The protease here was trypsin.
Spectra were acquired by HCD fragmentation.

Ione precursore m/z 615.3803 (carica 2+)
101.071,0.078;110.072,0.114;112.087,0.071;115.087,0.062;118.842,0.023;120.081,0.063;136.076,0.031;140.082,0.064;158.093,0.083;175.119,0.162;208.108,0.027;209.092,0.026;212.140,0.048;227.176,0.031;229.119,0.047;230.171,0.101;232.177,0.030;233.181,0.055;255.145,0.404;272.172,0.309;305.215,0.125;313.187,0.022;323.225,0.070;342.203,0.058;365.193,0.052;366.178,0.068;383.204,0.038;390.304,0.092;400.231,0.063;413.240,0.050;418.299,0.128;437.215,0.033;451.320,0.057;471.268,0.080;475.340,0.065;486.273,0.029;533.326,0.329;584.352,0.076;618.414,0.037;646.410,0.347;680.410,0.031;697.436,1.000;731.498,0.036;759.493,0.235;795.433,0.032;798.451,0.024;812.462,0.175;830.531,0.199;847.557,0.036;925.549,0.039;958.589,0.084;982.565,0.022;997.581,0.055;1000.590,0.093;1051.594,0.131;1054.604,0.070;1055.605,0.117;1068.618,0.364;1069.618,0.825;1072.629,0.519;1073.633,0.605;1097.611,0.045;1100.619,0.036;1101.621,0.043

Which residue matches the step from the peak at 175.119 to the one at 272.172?
Taking the difference yields 97.053, in agreement with proline (P), residue mass 97.053.

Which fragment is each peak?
{"175.119": "y1", "272.172": "y2", "400.231": "y3", "471.268": "y4", "584.352": "y5", "697.436": "y6", "812.462": "y7", "418.299": "b1", "533.326": "b2", "646.410": "b3", "759.493": "b4", "830.531": "b5", "958.589": "b6", "158.093": "y1-NH3", "255.145": "y2-NH3", "383.204": "y3-NH3", "680.410": "y6-NH3", "795.433": "y7-NH3", "390.304": "a1", "618.414": "a3", "731.498": "a4", "227.176": "int. LL", "229.119": "int. DL", "313.187": "int. LAQ", "342.203": "int. DLL", "413.240": "int. DLLA", "101.071": "immonium Q", "112.087": "immonium R-NH3", "305.215": "cleaved tag"}

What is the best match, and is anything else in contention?
  [TMTpro]-IDLLAQPR (prob. 99%)